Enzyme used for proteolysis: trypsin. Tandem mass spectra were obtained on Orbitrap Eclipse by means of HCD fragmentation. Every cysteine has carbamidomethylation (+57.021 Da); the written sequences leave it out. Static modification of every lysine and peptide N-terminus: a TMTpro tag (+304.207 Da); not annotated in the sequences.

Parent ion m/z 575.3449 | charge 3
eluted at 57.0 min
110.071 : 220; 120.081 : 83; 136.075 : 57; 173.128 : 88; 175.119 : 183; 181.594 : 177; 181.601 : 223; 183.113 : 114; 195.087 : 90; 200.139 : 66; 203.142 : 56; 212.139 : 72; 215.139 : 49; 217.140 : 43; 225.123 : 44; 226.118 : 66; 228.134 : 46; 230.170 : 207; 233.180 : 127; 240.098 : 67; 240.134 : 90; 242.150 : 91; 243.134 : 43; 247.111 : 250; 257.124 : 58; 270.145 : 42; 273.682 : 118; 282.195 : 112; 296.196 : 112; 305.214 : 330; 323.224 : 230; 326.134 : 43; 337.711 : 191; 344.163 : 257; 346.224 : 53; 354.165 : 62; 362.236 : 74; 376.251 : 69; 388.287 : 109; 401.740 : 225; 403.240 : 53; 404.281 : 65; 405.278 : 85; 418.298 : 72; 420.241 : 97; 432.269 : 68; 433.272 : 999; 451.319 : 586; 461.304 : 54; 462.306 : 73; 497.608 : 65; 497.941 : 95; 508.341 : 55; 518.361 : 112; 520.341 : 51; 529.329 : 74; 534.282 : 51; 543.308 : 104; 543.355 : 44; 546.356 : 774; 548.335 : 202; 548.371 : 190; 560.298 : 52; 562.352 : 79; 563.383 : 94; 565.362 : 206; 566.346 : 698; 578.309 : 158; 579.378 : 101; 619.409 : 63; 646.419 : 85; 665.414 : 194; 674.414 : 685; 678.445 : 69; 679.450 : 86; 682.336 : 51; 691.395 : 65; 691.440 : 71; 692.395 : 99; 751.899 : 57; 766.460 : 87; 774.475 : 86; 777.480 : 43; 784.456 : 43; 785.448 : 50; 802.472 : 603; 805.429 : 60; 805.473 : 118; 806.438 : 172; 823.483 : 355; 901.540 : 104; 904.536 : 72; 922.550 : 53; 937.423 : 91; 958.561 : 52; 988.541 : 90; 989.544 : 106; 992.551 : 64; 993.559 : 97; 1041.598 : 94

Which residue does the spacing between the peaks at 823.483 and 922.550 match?
Observed 99.067, residue mass 99.068, matched to valine (V).

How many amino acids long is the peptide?
10 amino acid residues.

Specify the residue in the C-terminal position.
Lysine (K)

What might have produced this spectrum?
{"QLQQVGTVS[Formyl]K": "good"}

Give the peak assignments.
QV-CO internal 200.139; QV internal 228.134; LQ internal 242.150; QQ internal 257.124; whole tag 305.214; y5-H2O^2+ 403.240; a1 405.278; b1 433.272; y1 451.319; a2 518.361; b2-NH3 529.329; b2 546.356; y2-H2O 548.335; y2 566.346; a3 646.419; y3 665.414; b3 674.414; y4 766.460; a4 774.475; b4-H2O 784.456; b4-NH3 785.448; b4 802.472; y5-H2O 805.473; y5 823.483; b5 901.540; y6-H2O 904.536; y6 922.550; b6 958.561; b7-H2O 1041.598

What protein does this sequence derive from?
Mitochondrial amidoxime reducing component 2 (Mtarc2, Q922Q1), residues 50 to 59.

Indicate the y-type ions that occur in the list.
y1, y2, y3, y4, y5 and y6.

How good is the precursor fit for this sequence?
The expected m/z is 575.3448, making the error +0.2 ppm.